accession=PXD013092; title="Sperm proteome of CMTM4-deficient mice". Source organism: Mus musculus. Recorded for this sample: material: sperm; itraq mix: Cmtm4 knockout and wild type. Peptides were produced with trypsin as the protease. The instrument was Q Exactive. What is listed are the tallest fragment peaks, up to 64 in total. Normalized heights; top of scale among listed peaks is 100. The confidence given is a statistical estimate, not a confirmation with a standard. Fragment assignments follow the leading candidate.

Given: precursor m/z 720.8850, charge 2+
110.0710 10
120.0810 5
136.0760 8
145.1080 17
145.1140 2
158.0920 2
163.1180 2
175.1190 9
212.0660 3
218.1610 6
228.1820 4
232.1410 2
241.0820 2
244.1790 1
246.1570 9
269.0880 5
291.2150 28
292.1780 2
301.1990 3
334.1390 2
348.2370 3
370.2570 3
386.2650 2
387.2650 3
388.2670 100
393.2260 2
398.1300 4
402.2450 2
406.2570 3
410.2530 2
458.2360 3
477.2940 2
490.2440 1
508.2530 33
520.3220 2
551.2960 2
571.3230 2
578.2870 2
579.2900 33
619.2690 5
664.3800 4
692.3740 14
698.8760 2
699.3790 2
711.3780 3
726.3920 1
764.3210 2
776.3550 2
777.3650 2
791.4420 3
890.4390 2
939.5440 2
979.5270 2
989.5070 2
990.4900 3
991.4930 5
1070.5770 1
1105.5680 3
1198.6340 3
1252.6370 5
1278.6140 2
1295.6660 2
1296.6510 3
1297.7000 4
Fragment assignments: y1 = 291.2150; y2 = 388.2670; b1 = 246.1570; b2 = 393.2260; b3 = 508.2530; b4 = 579.2900; b5 = 692.3740; b6 = 791.4420; y2-H2O = 370.2570; b3-H2O = 490.2440; b8-CH4SO = 989.5070; a1 = 218.1610; a4 = 551.2960; a5 = 664.3800; FDA internal = 334.1390; Imm-F = 120.0810; cleaved tag = 145.1080
Sequences that fit: {"(+144.10)-TFDAIVM(+15.99)DPK(+144.10)": 0.99}
Modified residues: an iTRAQ 4-plex tag on the N-terminus, oxidation on M7 and an iTRAQ 4-plex tag on K10
Monoisotopic mass: 1439.7574 Da
Error: -1.3 ppm
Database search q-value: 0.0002
Protein match: Protein disulfide-isomerase A4 (Pdia4, P08003)
Location: 527-536
Taxon: Mus musculus
Residues the ladder does not order: M7-D8